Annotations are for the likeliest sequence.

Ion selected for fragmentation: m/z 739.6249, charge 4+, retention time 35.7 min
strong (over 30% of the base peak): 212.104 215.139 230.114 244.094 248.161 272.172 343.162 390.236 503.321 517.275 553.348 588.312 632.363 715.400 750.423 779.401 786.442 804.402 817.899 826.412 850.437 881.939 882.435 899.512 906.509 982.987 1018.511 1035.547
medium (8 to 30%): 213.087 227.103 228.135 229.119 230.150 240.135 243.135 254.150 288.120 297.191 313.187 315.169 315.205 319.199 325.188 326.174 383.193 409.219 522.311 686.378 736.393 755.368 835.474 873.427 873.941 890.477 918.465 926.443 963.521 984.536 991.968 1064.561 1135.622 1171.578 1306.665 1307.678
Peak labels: y2+ 248.161 | y3+ 319.199 | y4+ 390.236 | y5+ 503.321 | y6+ 632.363 | y7+ 779.401 | y8+ 850.437 | y9+ 963.521 | y10+ 1064.561 | y16++ 873.427 | b3+ 230.114 | b18++ 881.939 | y2-H2O+ 230.150 | y7-CH4SO+ 715.400 | y8-CH4SO+ 786.442 | b3-H2O+ 212.104 | b4-H2O+ 325.188 | b12-H2O+ 1135.622 | int(AQL) 313.187 | int(GISG) 315.169 | b18++ isotope 882.435
Candidates: {"AASLEAQLAGLQGISGEKETLAM(+15.99)ELAATK + a calcium ion in place of two protons (+37.947 Da) (site open)": "40%"}

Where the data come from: The sample was sourced from Nitrospira moscoviensis. Conditions of this sample: strain: M-1; genome: NZ_CP011801.1; material: cells; medium: NOB mineral salts medium with nitrite; setting: membrane bioreactor, steady state; extract: membrane protein fraction (DDM solubilised). The protein sample was treated with trypsin for digestion. Acquisition was done on Q Exactive.